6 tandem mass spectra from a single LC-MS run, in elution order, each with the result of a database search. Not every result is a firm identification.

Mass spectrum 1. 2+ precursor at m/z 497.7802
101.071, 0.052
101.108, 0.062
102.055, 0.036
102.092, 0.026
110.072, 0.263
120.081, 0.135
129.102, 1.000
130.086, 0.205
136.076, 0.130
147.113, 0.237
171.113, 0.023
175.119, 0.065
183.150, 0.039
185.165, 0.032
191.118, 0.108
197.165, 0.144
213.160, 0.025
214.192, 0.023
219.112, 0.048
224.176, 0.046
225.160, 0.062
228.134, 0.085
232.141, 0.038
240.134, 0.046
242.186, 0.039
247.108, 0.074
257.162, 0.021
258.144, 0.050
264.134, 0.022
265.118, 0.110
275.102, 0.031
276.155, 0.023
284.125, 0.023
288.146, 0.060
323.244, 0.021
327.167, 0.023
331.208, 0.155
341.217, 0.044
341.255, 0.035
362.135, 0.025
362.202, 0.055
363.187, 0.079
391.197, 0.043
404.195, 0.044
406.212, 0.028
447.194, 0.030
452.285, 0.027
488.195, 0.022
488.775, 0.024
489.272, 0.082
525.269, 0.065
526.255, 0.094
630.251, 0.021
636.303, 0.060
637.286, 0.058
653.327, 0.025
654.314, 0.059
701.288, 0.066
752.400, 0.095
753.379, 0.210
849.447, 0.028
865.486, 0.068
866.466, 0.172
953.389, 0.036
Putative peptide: KLVQYSQ[Deamidated]K (very likely)
Measured neutral mass: 993.546 Da
Ions assigned:
101.071, 0.052 [imm Q]
101.108, 0.062 [a1]
102.055, 0.036 [?]
102.092, 0.026 [?]
110.072, 0.263 [?]
120.081, 0.135 [?]
129.102, 1.000 [y1-18]
130.086, 0.205 [y1-17]
136.076, 0.130 [imm Y]
147.113, 0.237 [y1]
171.113, 0.023 [?]
175.119, 0.065 [?]
183.150, 0.039 [?]
185.165, 0.032 [?]
191.118, 0.108 [?]
197.165, 0.144 [?]
213.160, 0.025 [?]
214.192, 0.023 [a2]
219.112, 0.048 [?]
224.176, 0.046 [b2-18]
225.160, 0.062 [b2-17]
228.134, 0.085 [?]
232.141, 0.038 [?]
240.134, 0.046 [?]
242.186, 0.039 [b2]
247.108, 0.074 [?]
257.162, 0.021 [?]
258.144, 0.050 [y2-18]
264.134, 0.022 [?]
265.118, 0.110 [?]
275.102, 0.031 [?]
276.155, 0.023 [y2]
284.125, 0.023 [?]
288.146, 0.060 [?]
323.244, 0.021 [b3-18]
327.167, 0.023 [?]
331.208, 0.155 [?]
341.217, 0.044 [internal-LVQ]
341.255, 0.035 [b3]
362.135, 0.025 [?]
362.202, 0.055 [?]
363.187, 0.079 [y3]
391.197, 0.043 [internal-VQY]
404.195, 0.044 [?]
406.212, 0.028 [?]
447.194, 0.030 [?]
452.285, 0.027 [b4-17]
488.195, 0.022 [?]
488.775, 0.024 [precursor-18^2]
489.272, 0.082 [precursor-17^2]
525.269, 0.065 [?]
526.255, 0.094 [y4]
630.251, 0.021 [?]
636.303, 0.060 [y5-18]
637.286, 0.058 [y5-17]
653.327, 0.025 [?]
654.314, 0.059 [y5]
701.288, 0.066 [?]
752.400, 0.095 [?]
753.379, 0.210 [y6]
849.447, 0.028 [y7-17]
865.486, 0.068 [?]
866.466, 0.172 [y7]
953.389, 0.036 [?]

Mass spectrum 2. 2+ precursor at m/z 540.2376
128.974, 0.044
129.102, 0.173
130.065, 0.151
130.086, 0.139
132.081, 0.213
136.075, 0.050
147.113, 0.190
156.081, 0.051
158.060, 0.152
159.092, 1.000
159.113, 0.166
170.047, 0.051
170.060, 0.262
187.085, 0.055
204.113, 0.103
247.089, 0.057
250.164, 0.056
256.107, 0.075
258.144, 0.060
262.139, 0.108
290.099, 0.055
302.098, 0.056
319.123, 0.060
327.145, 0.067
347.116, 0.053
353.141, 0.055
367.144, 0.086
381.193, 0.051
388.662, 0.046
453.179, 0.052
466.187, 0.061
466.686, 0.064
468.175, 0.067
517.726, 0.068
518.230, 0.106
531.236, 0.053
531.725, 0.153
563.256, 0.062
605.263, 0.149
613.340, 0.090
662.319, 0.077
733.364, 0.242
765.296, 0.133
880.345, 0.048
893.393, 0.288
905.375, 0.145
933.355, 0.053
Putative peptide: WC[Carbamidomethyl]AVGHAEK with a sodium ion in place of a proton (+21.982 Da); the site is not settled (very likely)
Measured neutral mass: 1078.461 Da
Ions assigned:
128.974, 0.044 [?]
129.102, 0.173 [y1-18]
130.065, 0.151 [?]
130.086, 0.139 [y1-17]
132.081, 0.213 [?]
136.075, 0.050 [?]
147.113, 0.190 [y1]
156.081, 0.051 [?]
158.060, 0.152 [?]
159.092, 1.000 [imm W]
159.113, 0.166 [?]
170.047, 0.051 [?]
170.060, 0.262 [?]
187.085, 0.055 [?]
204.113, 0.103 [?]
247.089, 0.057 [?]
250.164, 0.056 [?]
256.107, 0.075 [?]
258.144, 0.060 [?]
262.139, 0.108 [?]
290.099, 0.055 [?]
302.098, 0.056 [?]
319.123, 0.060 [a2]
327.145, 0.067 [?]
347.116, 0.053 [b2]
353.141, 0.055 [?]
367.144, 0.086 [?]
381.193, 0.051 [?]
388.662, 0.046 [?]
453.179, 0.052 [?]
466.187, 0.061 [?]
466.686, 0.064 [?]
468.175, 0.067 [?]
517.726, 0.068 [?]
518.230, 0.106 [?]
531.236, 0.053 [precursor-18^2]
531.725, 0.153 [precursor-17^2]
563.256, 0.062 [y5]
605.263, 0.149 [?]
613.340, 0.090 [?]
662.319, 0.077 [y6]
733.364, 0.242 [y7]
765.296, 0.133 [?]
880.345, 0.048 [?]
893.393, 0.288 [y8]
905.375, 0.145 [a8]
933.355, 0.053 [b8]

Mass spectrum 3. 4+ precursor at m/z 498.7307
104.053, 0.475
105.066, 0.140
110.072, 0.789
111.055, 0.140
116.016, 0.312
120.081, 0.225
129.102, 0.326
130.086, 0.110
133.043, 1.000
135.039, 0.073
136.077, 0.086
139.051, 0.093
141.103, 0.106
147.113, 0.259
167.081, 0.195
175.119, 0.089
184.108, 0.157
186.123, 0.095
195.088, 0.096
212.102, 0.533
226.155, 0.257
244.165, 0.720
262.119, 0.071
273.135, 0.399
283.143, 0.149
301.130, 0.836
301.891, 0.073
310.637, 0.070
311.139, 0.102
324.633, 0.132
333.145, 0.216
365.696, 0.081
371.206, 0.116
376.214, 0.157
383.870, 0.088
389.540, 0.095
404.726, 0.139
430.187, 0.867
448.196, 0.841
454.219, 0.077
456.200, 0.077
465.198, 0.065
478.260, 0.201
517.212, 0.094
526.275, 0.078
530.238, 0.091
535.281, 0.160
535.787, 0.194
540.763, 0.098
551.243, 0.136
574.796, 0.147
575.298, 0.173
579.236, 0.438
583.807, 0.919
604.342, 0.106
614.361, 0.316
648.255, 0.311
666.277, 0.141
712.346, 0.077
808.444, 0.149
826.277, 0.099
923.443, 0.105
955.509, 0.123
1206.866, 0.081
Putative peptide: HYFMSC[Carbamidomethyl]PNFGHGGK[Carbamidomethyl]APK (likely)
Measured neutral mass: 1990.894 Da
Ions assigned:
104.053, 0.475 [imm M]
105.066, 0.140 [?]
110.072, 0.789 [imm H]
111.055, 0.140 [?]
116.016, 0.312 [?]
120.081, 0.225 [imm F]
129.102, 0.326 [y1-18]
130.086, 0.110 [y1-17]
133.043, 1.000 [imm C(cam)]
135.039, 0.073 [?]
136.077, 0.086 [imm Y]
139.051, 0.093 [?]
141.103, 0.106 [?]
147.113, 0.259 [y1]
167.081, 0.195 [?]
175.119, 0.089 [?]
184.108, 0.157 [internal-PN-28]
186.123, 0.095 [?]
195.088, 0.096 [internal-GH]
212.102, 0.533 [internal-PN]
226.155, 0.257 [y2-18]
244.165, 0.720 [y2]
262.119, 0.071 [internal-NF]
273.135, 0.399 [a2]
283.143, 0.149 [internal-YF-28]
301.130, 0.836 [b2]
301.891, 0.073 [?]
310.637, 0.070 [?]
311.139, 0.102 [internal-YF]
324.633, 0.132 [b5-18^2]
333.145, 0.216 [?]
365.696, 0.081 [?]
371.206, 0.116 [internal-GGK[Carbamidomethyl]A]
376.214, 0.157 [y7^2]
383.870, 0.088 [?]
389.540, 0.095 [y11^3]
404.726, 0.139 [y8^2]
430.187, 0.867 [b3-18]
448.196, 0.841 [b3]
454.219, 0.077 [?]
456.200, 0.077 [internal-NFGH]
465.198, 0.065 [?]
478.260, 0.201 [y9^2]
517.212, 0.094 [?]
526.275, 0.078 [?]
530.238, 0.091 [?]
535.281, 0.160 [y10^2]
535.787, 0.194 [y10^2+i]
540.763, 0.098 [?]
551.243, 0.136 [a4]
574.796, 0.147 [?]
575.298, 0.173 [y11-17^2]
579.236, 0.438 [b4]
583.807, 0.919 [y11^2]
604.342, 0.106 [?]
614.361, 0.316 [y6]
648.255, 0.311 [b5-18]
666.277, 0.141 [?]
712.346, 0.077 [?]
808.444, 0.149 [y8]
826.277, 0.099 [?]
923.443, 0.105 [?]
955.509, 0.123 [y9]
1206.866, 0.081 [?]

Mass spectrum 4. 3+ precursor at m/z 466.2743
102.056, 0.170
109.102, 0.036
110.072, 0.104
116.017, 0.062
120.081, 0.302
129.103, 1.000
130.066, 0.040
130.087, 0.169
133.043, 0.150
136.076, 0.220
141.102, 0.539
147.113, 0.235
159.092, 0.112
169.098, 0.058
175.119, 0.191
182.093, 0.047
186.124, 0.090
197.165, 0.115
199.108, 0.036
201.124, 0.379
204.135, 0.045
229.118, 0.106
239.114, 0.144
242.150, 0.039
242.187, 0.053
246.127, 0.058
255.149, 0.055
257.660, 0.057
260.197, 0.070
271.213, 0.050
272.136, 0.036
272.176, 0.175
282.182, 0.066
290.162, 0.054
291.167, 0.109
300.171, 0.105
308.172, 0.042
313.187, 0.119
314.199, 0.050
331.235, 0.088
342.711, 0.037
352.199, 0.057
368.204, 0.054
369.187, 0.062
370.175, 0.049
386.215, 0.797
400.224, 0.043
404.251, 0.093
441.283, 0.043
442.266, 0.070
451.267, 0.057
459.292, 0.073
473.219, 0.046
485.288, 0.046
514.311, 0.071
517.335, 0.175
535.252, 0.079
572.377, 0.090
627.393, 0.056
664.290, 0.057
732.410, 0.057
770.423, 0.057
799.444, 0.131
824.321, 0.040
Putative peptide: K[Carbamidomethyl]IWIGDLKPNR (likely) or [Carbamidomethyl]-KIWIGDLKPNR (long shot)
The doubt is over which residue is modified.
Measured neutral mass: 1395.801 Da
Ions assigned under the best match:
102.056, 0.170 [?]
109.102, 0.036 [?]
110.072, 0.104 [?]
116.017, 0.062 [?]
120.081, 0.302 [?]
129.103, 1.000 [?]
130.066, 0.040 [?]
130.087, 0.169 [?]
133.043, 0.150 [?]
136.076, 0.220 [?]
141.102, 0.539 [b2-18^2]
147.113, 0.235 [?]
159.092, 0.112 [imm W]
169.098, 0.058 [?]
175.119, 0.191 [y1]
182.093, 0.047 [?]
186.124, 0.090 [?]
197.165, 0.115 [?]
199.108, 0.036 [?]
201.124, 0.379 [?]
204.135, 0.045 [?]
229.118, 0.106 [?]
239.114, 0.144 [?]
242.150, 0.039 [?]
242.187, 0.053 [?]
246.127, 0.058 [?]
255.149, 0.055 [?]
257.660, 0.057 [y4^2]
260.197, 0.070 [?]
271.213, 0.050 [a2]
272.136, 0.036 [y2-17]
272.176, 0.175 [?]
282.182, 0.066 [b2-17]
290.162, 0.054 [?]
291.167, 0.109 [?]
300.171, 0.105 [?]
308.172, 0.042 [?]
313.187, 0.119 [?]
314.199, 0.050 [y5^2]
331.235, 0.088 [?]
342.711, 0.037 [?]
352.199, 0.057 [?]
368.204, 0.054 [y3-18]
369.187, 0.062 [y3-17]
370.175, 0.049 [?]
386.215, 0.797 [y3]
400.224, 0.043 [y7^2]
404.251, 0.093 [?]
441.283, 0.043 [?]
442.266, 0.070 [?]
451.267, 0.057 [?]
459.292, 0.073 [?]
473.219, 0.046 [?]
485.288, 0.046 [b3]
514.311, 0.071 [y4]
517.335, 0.175 [?]
535.252, 0.079 [?]
572.377, 0.090 [?]
627.393, 0.056 [y5]
664.290, 0.057 [?]
732.410, 0.057 [?]
770.423, 0.057 [b6]
799.444, 0.131 [y7]
824.321, 0.040 [?]

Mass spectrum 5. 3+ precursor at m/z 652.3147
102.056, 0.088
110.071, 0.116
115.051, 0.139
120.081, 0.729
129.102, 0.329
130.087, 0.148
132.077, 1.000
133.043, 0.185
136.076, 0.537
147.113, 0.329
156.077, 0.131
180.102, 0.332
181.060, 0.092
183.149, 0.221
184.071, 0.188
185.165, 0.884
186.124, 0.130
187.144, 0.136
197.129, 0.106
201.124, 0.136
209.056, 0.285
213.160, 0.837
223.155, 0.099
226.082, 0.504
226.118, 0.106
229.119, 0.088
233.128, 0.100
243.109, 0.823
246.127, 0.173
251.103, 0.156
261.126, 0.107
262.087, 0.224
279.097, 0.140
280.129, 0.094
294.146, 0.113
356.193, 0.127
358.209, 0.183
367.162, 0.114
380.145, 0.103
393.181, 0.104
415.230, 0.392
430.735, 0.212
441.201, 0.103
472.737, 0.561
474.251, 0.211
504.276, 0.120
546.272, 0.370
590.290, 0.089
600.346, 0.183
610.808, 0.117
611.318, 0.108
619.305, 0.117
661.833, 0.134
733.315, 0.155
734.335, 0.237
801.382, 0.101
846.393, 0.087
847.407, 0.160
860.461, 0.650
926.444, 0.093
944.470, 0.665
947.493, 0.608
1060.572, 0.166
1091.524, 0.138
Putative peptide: NQIDYTC[Carbamidomethyl]ISPYK[Carbamidomethyl]GPGGK (very likely)
From protein: Complement factor H (LOC106595673, A0ABM3CBC1); Residues: 663-679; Measured neutral mass: 1953.922 Da
Ions assigned:
102.056, 0.088 [?]
110.071, 0.116 [?]
115.051, 0.139 [?]
120.081, 0.729 [?]
129.102, 0.329 [y1-18]
130.087, 0.148 [y1-17]
132.077, 1.000 [?]
133.043, 0.185 [imm C(cam)]
136.076, 0.537 [imm Y]
147.113, 0.329 [y1]
156.077, 0.131 [?]
180.102, 0.332 [?]
181.060, 0.092 [?]
183.149, 0.221 [?]
184.071, 0.188 [?]
185.165, 0.884 [?]
186.124, 0.130 [y2-18]
187.144, 0.136 [?]
197.129, 0.106 [?]
201.124, 0.136 [?]
209.056, 0.285 [?]
213.160, 0.837 [?]
223.155, 0.099 [?]
226.082, 0.504 [b2-17]
226.118, 0.106 [?]
229.119, 0.088 [?]
233.128, 0.100 [?]
243.109, 0.823 [b2]
246.127, 0.173 [?]
251.103, 0.156 [?]
261.126, 0.107 [?]
262.087, 0.224 [?]
279.097, 0.140 [?]
280.129, 0.094 [?]
294.146, 0.113 [?]
356.193, 0.127 [b3]
358.209, 0.183 [y4]
367.162, 0.114 [?]
380.145, 0.103 [internal-DYT]
393.181, 0.104 [?]
415.230, 0.392 [y5]
430.735, 0.212 [y8^2]
441.201, 0.103 [?]
472.737, 0.561 [?]
474.251, 0.211 [y9^2]
504.276, 0.120 [?]
546.272, 0.370 [?]
590.290, 0.089 [?]
600.346, 0.183 [y6]
610.808, 0.117 [y11^2]
611.318, 0.108 [?]
619.305, 0.117 [?]
661.833, 0.134 [?]
733.315, 0.155 [?]
734.335, 0.237 [?]
801.382, 0.101 [?]
846.393, 0.087 [?]
847.407, 0.160 [?]
860.461, 0.650 [y8]
926.444, 0.093 [?]
944.470, 0.665 [?]
947.493, 0.608 [y9]
1060.572, 0.166 [y10]
1091.524, 0.138 [?]

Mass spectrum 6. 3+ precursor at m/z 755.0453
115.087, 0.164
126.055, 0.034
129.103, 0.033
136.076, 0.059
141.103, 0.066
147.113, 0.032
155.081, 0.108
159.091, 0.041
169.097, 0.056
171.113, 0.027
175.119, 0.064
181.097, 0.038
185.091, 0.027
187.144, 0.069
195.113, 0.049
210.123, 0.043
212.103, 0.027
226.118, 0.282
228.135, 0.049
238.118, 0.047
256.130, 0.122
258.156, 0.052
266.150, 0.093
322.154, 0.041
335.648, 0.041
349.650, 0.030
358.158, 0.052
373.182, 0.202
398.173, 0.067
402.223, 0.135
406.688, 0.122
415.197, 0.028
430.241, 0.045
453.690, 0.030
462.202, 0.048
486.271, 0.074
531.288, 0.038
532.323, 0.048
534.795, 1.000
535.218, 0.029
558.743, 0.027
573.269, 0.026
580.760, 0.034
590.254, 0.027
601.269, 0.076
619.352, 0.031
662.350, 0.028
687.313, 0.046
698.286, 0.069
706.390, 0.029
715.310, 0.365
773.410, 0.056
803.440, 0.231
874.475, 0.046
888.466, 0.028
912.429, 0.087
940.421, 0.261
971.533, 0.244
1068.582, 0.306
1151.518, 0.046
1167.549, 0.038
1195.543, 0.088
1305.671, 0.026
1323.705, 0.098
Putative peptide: RTN[Deamidated]GGNNPQPGTPPAPSSPFLR (very likely)
From protein: Coagulation factor VIIi (f7i, A0ABM3D8P3); Residues: 321-342; Measured neutral mass: 2262.114 Da
Ions assigned:
115.087, 0.164 [?]
126.055, 0.034 [?]
129.103, 0.033 [?]
136.076, 0.059 [?]
141.103, 0.066 [internal-PA-28]
147.113, 0.032 [?]
155.081, 0.108 [internal-PG]
159.091, 0.041 [?]
169.097, 0.056 [internal-PA]
171.113, 0.027 [?]
175.119, 0.064 [y1]
181.097, 0.038 [?]
185.091, 0.027 [internal-PS]
187.144, 0.069 [?]
195.113, 0.049 [internal-PP]
210.123, 0.043 [?]
212.103, 0.027 [internal-NP]
226.118, 0.282 [internal-PQ]
228.135, 0.049 [?]
238.118, 0.047 [internal-PGT-18]
256.130, 0.122 [internal-PGT]
258.156, 0.052 [b2]
266.150, 0.093 [internal-PPA]
322.154, 0.041 [?]
335.648, 0.041 [?]
349.650, 0.030 [b7-17^2]
358.158, 0.052 [b7^2]
373.182, 0.202 [b3]
398.173, 0.067 [b8-17^2]
402.223, 0.135 [y7^2]
406.688, 0.122 [b8^2]
415.197, 0.028 [?]
430.241, 0.045 [?]
453.690, 0.030 [?]
462.202, 0.048 [b9-17^2]
486.271, 0.074 [y9^2]
531.288, 0.038 [?]
532.323, 0.048 [y4]
534.795, 1.000 [y10^2]
535.218, 0.029 [?]
558.743, 0.027 [?]
573.269, 0.026 [a6]
580.760, 0.034 [?]
590.254, 0.027 [?]
601.269, 0.076 [b6]
619.352, 0.031 [y5]
662.350, 0.028 [y13^2]
687.313, 0.046 [a7]
698.286, 0.069 [b7-17]
706.390, 0.029 [y6]
715.310, 0.365 [b7]
773.410, 0.056 [?]
803.440, 0.231 [y7]
874.475, 0.046 [y8]
888.466, 0.028 [?]
912.429, 0.087 [a9]
940.421, 0.261 [b9]
971.533, 0.244 [y9]
1068.582, 0.306 [y10]
1151.518, 0.046 [?]
1167.549, 0.038 [a12]
1195.543, 0.088 [b12]
1305.671, 0.026 [?]
1323.705, 0.098 [y13]

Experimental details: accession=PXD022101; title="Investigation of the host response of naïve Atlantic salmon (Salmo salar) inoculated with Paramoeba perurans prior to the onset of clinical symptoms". The sample derives from Salmo salar. Digest: trypsin. Instrument: Q Exactive (fragmentation by HCD).